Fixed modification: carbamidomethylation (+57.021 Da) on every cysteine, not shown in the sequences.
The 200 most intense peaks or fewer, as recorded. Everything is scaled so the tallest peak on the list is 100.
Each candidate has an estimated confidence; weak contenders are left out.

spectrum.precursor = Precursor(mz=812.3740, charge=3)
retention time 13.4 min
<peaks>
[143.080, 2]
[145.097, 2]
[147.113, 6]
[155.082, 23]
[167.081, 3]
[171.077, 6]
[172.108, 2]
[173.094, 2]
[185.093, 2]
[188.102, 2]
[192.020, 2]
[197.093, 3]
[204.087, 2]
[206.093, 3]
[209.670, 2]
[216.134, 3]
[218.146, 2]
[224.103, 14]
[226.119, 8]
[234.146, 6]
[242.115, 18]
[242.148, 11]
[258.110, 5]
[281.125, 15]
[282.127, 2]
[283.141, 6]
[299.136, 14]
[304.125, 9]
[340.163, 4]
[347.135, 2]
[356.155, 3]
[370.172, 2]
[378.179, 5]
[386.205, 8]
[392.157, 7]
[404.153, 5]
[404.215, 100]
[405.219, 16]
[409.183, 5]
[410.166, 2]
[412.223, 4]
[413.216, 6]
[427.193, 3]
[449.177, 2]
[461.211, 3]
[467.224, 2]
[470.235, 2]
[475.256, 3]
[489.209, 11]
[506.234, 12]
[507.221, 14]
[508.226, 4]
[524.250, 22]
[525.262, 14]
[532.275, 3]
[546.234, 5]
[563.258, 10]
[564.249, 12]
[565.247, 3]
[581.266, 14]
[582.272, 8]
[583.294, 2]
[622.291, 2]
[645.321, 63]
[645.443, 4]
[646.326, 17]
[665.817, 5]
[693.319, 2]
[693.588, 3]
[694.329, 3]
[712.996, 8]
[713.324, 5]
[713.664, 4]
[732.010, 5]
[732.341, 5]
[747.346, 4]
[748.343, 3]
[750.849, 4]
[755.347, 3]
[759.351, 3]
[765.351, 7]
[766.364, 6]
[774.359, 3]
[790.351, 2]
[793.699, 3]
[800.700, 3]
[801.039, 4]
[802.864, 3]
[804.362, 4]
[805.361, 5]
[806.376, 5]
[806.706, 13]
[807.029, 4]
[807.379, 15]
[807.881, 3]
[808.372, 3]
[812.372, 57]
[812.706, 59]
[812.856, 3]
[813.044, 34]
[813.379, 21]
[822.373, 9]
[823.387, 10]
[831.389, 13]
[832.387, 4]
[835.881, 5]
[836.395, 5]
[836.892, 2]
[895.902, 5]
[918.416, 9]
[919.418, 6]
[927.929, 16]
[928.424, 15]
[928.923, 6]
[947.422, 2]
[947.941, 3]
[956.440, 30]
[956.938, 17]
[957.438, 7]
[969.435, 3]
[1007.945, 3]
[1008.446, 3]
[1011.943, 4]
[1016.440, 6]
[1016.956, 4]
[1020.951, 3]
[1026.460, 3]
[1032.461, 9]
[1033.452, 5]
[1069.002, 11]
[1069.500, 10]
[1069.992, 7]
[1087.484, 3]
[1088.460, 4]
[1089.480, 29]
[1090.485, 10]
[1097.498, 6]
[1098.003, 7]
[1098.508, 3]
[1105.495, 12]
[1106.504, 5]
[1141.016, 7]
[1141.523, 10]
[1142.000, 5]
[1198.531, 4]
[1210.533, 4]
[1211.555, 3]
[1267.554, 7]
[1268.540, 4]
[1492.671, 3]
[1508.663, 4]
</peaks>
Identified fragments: 147.113 (y1 +K), 234.146 (y2 +S), 404.215 (y4 +P[+15.9949]G), 475.256 (y5 +A), 532.275 (y6 +G), 645.321 (y7 +P[+15.9949]), 774.359 (y8 +E), 831.389 (y9 +G), 918.416 (y10 +S), 1032.461 (y11 +N), 1089.480 (y12 +G), 665.817 (y14 2+ +P[+15.9949]K), 694.329 (y15 2+ +G), 750.849 (y16 2+ +P[+15.9949]), 807.379 (y17 2+ +P[+15.9949]), 835.881 (y18 2+ +G), 927.929 (y20 2+ +PS), 956.440 (y21 2+ +G), 1069.002 (y23 2+ +PQ), 1097.498 (y24 2+ +G), 732.010 (y24 3+), 1141.016 (y25 2+ +S), 155.082 (b2 +GP), 242.115 (b3 +S), 299.136 (b4 +G), 524.250 (b6 +PQ), 581.266 (b7 +G), 765.351 (b9 +PS), 822.373 (b10 +G), 1105.495 (b13 +P[+15.9949]P[+15.9949]G), 759.351 (b17 2+), 802.864 (b18 2+ +S), 895.902 (b20 2+ +GE), 1016.440 (b23 2+ +P[+15.9949]GA), 216.134 (y2-H2O), 386.205 (y4-H2O), 947.422 (y21-H2O 2+), 947.941 (y21-NH3 2+), 1011.943 (y22-NH3 2+), 224.103 (b3-H2O), 281.125 (b4-H2O), 378.179 (b5-H2O), 506.234 (b6-H2O), 507.221 (b6-NH3), 563.258 (b7-H2O), 564.249 (b7-NH3), 747.346 (b9-H2O), 804.362 (b10-H2O), 805.361 (b10-NH3), 1087.484 (b13-H2O), 1088.460 (b13-NH3), 693.319 (b16-H2O 2+), 1007.945 (b23-NH3 2+), 806.376 (parent-H2O 3+), 806.706 (parent-NH3 3+), 812.372 (parent 3+), 143.080 (int(GP[+15.9949]-CO)), 167.081 (int(PS-H2O)), 171.077 (int(GP[+15.9949])), 185.093 (int(PS)), 226.119 (int(PQ)), 242.148 (int(P[+15.9949]K)), 258.110 (int(SGP[+15.9949])), 283.141 (int(GPQ)), 340.163 (int(GPQG)), 370.172 (int(SGPQ)), 412.223 (int(P[+15.9949]GP[+15.9949]K)), 413.216 (int(P[+15.9949]KGN)), 467.224 (int(PSGPQ)), 282.127 (b4-H2O M+1), 405.219 (y4 M+1), 508.226 (b6-NH3 M+1), 565.247 (b7-NH3 M+1), 582.272 (b7 M+1), 646.326 (y7 M+1), 732.341 (y24 3+ M+1), 748.343 (b9-H2O M+1), 807.881 (y17 2+ M+1), 812.706 (parent 3+ M+1), 813.044 (parent 3+ M+2), 813.379 (parent 3+ M+3), 832.387 (y9 M+1), 919.418 (y10 M+1), 928.424 (y20 2+ M+1), 928.923 (y20 2+ M+2), 956.938 (y21 2+ M+1), 957.438 (y21 2+ M+2), 1008.446 (b23-NH3 2+ M+1), 1069.500 (y23 2+ M+1), 1069.992 (y23 2+ M+2), 1090.485 (y12 M+1), 1098.003 (y24 2+ M+1), 1098.508 (y24 2+ M+2), 1106.504 (b13 M+1), 1141.523 (y25 2+ M+1)
Best match: GPSGPQGPSGP[+15.9949]P[+15.9949]GP[+15.9949]KGNSGEP[+15.9949]GAP[+15.9949]GSK, 0.75

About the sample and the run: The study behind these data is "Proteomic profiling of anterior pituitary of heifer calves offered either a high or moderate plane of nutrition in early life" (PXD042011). Sample source (organism): Bos taurus. The sample: material: anterior pituitary; time: 21 weeks of age. The protease used was trypsin. Run on Q Exactive HF, fragmented with HCD.